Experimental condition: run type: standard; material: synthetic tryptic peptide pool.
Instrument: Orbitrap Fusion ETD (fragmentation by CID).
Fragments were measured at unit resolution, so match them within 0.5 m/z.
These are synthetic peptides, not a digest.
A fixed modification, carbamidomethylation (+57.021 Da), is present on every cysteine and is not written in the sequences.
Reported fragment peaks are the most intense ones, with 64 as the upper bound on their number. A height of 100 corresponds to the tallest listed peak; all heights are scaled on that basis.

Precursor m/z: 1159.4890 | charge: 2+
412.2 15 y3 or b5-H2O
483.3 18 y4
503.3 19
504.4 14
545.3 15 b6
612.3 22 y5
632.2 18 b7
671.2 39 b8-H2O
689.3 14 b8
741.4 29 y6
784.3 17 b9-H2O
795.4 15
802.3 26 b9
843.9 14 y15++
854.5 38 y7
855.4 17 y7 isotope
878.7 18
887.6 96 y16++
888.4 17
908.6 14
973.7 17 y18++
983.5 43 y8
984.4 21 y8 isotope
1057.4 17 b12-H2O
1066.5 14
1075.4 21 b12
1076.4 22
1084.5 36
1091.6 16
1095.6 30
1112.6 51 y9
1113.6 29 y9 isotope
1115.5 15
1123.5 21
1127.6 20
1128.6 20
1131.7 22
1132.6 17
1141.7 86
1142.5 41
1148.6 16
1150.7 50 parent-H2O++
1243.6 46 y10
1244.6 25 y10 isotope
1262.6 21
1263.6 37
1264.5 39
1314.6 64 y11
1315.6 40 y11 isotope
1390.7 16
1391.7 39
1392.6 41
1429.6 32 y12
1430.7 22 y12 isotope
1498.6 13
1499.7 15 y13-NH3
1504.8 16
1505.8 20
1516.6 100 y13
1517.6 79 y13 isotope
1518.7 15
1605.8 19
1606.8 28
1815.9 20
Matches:
1. (pyro)-QSSSGDSGISDAMEELEEAHQK - high
Error: -0.8 ppm; Share of listed intensity explained: 57%; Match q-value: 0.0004; Residues the ladder does not order: Q1-S4, G5-D6, A19-K22